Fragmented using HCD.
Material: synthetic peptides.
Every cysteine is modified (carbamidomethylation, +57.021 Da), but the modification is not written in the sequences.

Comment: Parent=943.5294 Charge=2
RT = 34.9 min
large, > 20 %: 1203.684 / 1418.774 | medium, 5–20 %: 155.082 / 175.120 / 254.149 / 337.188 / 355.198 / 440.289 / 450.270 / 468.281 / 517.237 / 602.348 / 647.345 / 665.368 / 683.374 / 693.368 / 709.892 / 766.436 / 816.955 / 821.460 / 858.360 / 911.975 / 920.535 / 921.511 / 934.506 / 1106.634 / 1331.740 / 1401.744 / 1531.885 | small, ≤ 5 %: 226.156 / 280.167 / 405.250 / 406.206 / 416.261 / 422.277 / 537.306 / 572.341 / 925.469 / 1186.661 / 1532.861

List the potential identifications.
GPVTISQPSVVKNYIQR, probability 0.99

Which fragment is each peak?
- 155.08: b2
- 175.12: y1
- 226.16: a3
- 254.15: b3
- 337.19: b4-H2O
- 355.20: b4
- 406.21: internal KNY
- 416.26: y3
- 440.29: a5
- 450.27: b5-H2O
- 468.28: b5
- 537.31: b6-H2O
- 602.35: y10++
- 665.37: b7-H2O
- 683.37: b7
- 693.37: y5
- 709.89: y12++
- 766.44: y13++
- 816.96: y14++
- 821.46: y6
- 920.54: y7
- 1106.63: y9
- 1186.66: y10-NH3
- 1203.68: y10
- 1331.74: y11
- 1401.74: y12-NH3
- 1418.77: y12

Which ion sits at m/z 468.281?
m/z 468.281 corresponds to b5, i.e. the first 5 residues (GPVTI), charge 1+.